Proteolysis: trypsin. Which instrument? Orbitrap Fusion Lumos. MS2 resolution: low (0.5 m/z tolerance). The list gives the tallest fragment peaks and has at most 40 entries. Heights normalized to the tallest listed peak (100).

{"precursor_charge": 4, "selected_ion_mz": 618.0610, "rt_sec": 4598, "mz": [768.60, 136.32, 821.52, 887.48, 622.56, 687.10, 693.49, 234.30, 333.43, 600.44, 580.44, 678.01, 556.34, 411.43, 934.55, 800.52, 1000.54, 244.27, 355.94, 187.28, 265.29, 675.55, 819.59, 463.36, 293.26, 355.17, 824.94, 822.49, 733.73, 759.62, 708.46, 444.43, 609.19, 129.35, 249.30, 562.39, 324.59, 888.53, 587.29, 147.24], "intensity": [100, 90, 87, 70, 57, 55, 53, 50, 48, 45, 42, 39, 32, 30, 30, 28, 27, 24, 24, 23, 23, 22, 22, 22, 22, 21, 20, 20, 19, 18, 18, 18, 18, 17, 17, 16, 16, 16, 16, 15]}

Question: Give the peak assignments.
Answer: 147.24 y1; 234.30 y2; 463.36 y4; 600.44 y5; 800.52 y7; 887.48 y8; 444.43 y8²⁺; 1000.54 y9; 622.56 y11²⁺; 687.10 y12²⁺; 768.60 y13²⁺; 824.94 y14²⁺; 580.44 b5; 693.49 b6; 821.52 b7; 411.43 b7²⁺; 934.55 b8; 759.62 y13-H2O²⁺; 562.39 b5-H2O; 675.55 b6-H2O; 136.32 immonium Y; 822.49 b7+i; 888.53 y8+i

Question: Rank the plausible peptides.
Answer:
1. LLHDTLQIYEDQLSSLHNDSK, 0.99

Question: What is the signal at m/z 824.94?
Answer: That peak, m/z 824.94, is y14²⁺: the last 14 residues (IYEDQLSSLHNDSK), charge 2+.

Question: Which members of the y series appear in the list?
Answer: y1, y2, y4, y5, y7, y8, y9, y11, y12, y13 and y14.

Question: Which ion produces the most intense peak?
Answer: The peak at m/z 768.60 belongs to y13²⁺, i.e. the last 13 residues (YEDQLSSLHNDSK), charge 2+.